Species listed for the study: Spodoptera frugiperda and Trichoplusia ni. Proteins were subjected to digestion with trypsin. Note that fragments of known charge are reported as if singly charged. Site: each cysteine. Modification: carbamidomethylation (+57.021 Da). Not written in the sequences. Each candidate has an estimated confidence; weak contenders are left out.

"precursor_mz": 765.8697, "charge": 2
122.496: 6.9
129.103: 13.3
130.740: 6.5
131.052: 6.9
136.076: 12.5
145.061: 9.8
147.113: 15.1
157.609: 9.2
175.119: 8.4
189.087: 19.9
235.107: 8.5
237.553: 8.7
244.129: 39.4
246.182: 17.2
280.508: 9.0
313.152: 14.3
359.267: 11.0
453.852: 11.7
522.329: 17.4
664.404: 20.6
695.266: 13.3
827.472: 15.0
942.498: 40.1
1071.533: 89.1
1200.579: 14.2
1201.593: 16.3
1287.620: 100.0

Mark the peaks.
y11 1287.620; y9 1071.533; y8 942.498; b3 244.129; y6 664.404; y4 522.329; y2 246.182; y10 isotope 1201.593; y1 147.113; y7 827.472; b4-H2O 313.152; y10 1200.579; y1-H2O 129.103; imm Y 136.076; y3 359.267; b2 145.061; internal YA 235.107

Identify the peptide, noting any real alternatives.
SGVSEEDYAAYLVK
Estimated probability: 99%